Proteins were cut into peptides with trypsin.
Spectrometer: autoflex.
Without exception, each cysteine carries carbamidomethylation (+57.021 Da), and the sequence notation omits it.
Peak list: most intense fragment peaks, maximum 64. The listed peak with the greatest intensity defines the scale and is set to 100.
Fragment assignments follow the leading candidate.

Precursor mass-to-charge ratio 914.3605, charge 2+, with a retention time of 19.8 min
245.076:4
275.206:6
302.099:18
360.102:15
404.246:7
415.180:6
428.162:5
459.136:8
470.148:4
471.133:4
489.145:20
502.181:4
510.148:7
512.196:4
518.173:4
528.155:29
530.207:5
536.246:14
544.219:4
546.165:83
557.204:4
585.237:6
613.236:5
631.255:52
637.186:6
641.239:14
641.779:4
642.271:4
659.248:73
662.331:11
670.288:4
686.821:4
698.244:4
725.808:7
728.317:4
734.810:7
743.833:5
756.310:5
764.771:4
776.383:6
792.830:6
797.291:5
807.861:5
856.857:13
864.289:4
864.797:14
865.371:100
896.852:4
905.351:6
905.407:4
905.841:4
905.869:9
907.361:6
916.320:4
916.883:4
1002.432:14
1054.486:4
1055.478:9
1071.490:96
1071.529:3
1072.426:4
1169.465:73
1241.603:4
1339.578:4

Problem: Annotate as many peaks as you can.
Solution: 275.206 (y2); 404.246 (y3); 662.331 (y5); 905.407 (y7); 1169.465 (y9); 585.237 (y9++); 641.779 (y10++); 1339.578 (y11); 670.288 (y11++); 734.810 (y12++); 245.076 (b2); 360.102 (b3); 489.145 (b4); 546.165 (b5); 659.248 (b6); 756.310 (b7); 1071.490 (y9-H3PO4); 536.246 (y9-H3PO4++); 1241.603 (y11-H3PO4); 725.808 (y12-H2O++); 807.861 (y14-H3PO4++); 471.133 (b4-H2O); 528.155 (b5-H2O); 641.239 (b6-H2O); 518.173 (a5); 631.255 (a6); 865.371 (p-H3PO4++); 905.351 (p-H2O++); 905.841 (p-NH3++); 302.099 (int. DEG); 415.180 (int. DEGI); 637.186 (int. PS[+79.9663]ENE)

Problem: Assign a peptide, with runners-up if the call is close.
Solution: DEDEGIPS[+79.9663]ENEEEKK (prob. 99%)

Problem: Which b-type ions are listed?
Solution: b2, b3, b4, b5, b6 and b7.

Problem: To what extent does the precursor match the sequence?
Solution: Error -1.7 ppm vs. calculated m/z 914.3620.

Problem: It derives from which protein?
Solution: A-kinase anchor protein 13 (AKAP13, Q12802), residues 2338 to 2352.